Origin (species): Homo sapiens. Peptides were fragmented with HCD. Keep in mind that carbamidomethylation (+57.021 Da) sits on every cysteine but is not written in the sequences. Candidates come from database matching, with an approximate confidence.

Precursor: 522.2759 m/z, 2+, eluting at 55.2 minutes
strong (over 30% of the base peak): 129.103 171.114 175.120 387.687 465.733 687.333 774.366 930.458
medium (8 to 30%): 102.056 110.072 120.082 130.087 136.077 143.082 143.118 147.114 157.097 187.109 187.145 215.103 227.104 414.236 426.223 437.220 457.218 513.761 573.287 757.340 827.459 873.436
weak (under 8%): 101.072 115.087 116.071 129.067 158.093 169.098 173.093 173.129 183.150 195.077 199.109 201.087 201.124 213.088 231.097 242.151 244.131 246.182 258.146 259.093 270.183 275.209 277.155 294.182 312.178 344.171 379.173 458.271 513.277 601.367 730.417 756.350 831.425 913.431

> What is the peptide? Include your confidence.
IGVSNFNHR
Probability correct: 99%

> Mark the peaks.
imm H: 110.07
imm F: 120.08
GV-CO internal: 129.10
a2: 143.12
GV internal: 157.10
y1-NH3: 158.09
VS-H2O internal: 169.10
b2: 171.11
y1: 175.12
VS internal: 187.11
GVS internal: 244.13
b3: 270.18
y2: 312.18
y5++: 344.17
y6-NH3++: 379.17
y6++: 387.69
y3: 426.22
y7++: 437.22
y8-NH3++: 457.22
y8++: 465.73
parent-NH3++: 513.76
y4: 573.29
y5: 687.33
y6-H2O: 756.35
y6-NH3: 757.34
y6: 774.37
y7: 873.44
y8-NH3: 913.43
y8: 930.46

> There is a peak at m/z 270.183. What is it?
The ion b3 gives the peak at m/z 270.183; it corresponds to the first 3 residues (IGV), charge 1+.